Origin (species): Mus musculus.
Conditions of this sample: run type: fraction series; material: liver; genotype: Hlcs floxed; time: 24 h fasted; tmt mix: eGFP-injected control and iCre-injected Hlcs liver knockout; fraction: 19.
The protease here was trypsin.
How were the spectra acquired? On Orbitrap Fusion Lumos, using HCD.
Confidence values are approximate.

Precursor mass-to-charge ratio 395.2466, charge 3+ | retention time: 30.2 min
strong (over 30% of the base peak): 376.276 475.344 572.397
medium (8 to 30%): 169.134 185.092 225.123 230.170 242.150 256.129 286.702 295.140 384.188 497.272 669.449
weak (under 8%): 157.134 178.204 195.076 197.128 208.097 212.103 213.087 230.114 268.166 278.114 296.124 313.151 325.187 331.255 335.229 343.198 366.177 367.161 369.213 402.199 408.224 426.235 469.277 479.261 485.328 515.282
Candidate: IQTTAPPVK(+229.16)
Probability: 0.99
Molecular formula: C51[13C]4H95N12[15N]O15; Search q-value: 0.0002; Protein: NADPH--cytochrome P450 reductase (Por, P37040); Position in protein: 57-65; Organism: Mus musculus; Observed mass: 1182.718 Da
Peaks accounted for:
* 169.134 = int PV-CO
* 197.128 = int PV
* 212.103 = int QT-H2O
* 225.123 = b2-NH3
* 230.114 = int QT
* 230.170 = whole tag
* 242.150 = b2
* 286.702 = y3²⁺
* 325.187 = b3-H2O
* 335.229 = y4²⁺
* 343.198 = b3
* 376.276 = y1
* 402.199 = int QTTA
* 426.235 = b4-H2O
* 475.344 = y2
* 497.272 = b5-H2O
* 515.282 = b5
* 572.397 = y3
* 669.449 = y4